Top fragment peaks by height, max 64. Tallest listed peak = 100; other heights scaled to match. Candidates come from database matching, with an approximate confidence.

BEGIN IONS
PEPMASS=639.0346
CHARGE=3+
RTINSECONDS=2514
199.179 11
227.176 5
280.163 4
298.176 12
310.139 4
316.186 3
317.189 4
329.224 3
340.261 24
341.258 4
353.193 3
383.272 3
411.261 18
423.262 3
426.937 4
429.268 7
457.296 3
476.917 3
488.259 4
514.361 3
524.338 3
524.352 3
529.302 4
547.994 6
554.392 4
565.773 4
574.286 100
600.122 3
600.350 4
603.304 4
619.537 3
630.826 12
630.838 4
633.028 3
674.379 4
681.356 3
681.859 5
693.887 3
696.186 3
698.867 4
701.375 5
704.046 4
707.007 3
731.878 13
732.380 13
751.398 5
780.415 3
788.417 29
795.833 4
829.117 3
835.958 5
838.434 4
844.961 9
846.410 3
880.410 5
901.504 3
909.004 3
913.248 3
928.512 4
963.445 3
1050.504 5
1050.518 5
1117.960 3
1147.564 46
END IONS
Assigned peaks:
199.18  a2+
227.18  b2+
298.18  int. LTT-H2O
310.14  y2+
316.19  int. LTT
340.26  b3+
554.39  b5+
565.77  y9-NH3++
574.29  y9++
603.30  y4+
630.83  y10++
633.03  p-H2O+++
681.36  y11++
701.38  int. PGLNYR
731.88  y12++
732.38  y12++ M+1
788.42  y13++
835.96  y14-H2O++
844.96  y14++
880.41  y6+
901.50  y15++
1050.52  y8+
1147.56  y9+
Interpretation: LLILTTIPGLNYRHYQ
Est. probability: 0.99
PTMs: none; Formula: C90H143N23O23; Mass error: +4.8 ppm; Explained intensity: 66%; Cleavages seen: 11 of 15; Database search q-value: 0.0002; Source protein: Epididymis-specific alpha-mannosidase (Man2b2, O54782); Organism: Mus musculus; Precursor neutral mass: 1914.082 Da; Residues the ladder does not order: G9-L10, N11-Y12, R13-H14, Y15-Q16

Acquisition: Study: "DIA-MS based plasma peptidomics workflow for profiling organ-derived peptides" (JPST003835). This sample is of Mus musculus origin. Recorded for this sample: material: pancreas; extract: endogenous peptide extract. Take into account that no protease digestion was applied to these peptides. Acquisition instrument: timsTOF HT.